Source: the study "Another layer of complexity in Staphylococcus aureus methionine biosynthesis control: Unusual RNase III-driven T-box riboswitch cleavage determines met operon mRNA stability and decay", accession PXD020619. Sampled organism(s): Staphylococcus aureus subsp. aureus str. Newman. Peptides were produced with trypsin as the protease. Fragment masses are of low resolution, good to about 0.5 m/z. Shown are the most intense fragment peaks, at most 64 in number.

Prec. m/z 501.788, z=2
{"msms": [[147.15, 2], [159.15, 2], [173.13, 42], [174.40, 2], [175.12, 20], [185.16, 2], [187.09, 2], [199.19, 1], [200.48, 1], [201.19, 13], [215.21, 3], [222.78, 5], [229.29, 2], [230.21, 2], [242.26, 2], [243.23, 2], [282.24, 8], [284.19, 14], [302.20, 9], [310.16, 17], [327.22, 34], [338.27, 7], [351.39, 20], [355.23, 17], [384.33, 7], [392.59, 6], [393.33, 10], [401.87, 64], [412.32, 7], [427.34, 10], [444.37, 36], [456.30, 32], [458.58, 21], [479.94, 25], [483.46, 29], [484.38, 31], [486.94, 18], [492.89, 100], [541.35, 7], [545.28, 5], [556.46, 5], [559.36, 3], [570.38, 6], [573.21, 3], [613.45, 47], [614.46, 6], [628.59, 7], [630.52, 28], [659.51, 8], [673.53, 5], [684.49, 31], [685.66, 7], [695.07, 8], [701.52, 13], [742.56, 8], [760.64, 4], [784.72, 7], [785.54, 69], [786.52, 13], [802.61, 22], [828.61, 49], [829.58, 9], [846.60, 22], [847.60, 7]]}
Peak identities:
* 175.12 = y1
* 444.37 = y3
* 630.52 = y5
* 701.52 = y6
* 351.39 = y6^2
* 802.61 = y7
* 401.87 = y7^2
* 458.58 = y8^2
* 201.19 = b2
* 302.20 = b3
* 559.36 = b6
* 828.61 = b8
* 427.34 = y3-17
* 556.46 = y4-17
* 613.45 = y5-17
* 684.49 = y6-17
* 785.54 = y7-17
* 284.19 = b3-18
* 355.23 = b4-18
* 412.32 = b5-18
* 541.35 = b6-18
* 173.13 = a2
* 492.89 = precursor-18^2
* 614.46 = y5-17 13C
* 685.66 = y6-17 13C
* 786.52 = y7-17 13C
* 829.58 = b8 13C
Proposed sequence: SITAGELRR
Chance of being right: 99%
Other possibilities: none close
Modifications: none | Bond coverage: 6 of 8 | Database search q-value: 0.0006 | Protein match: Large ribosomal subunit protein uL13 (rplM, A6QJ60) | Protein positions: 87-95 | Organism: Staphylococcus aureus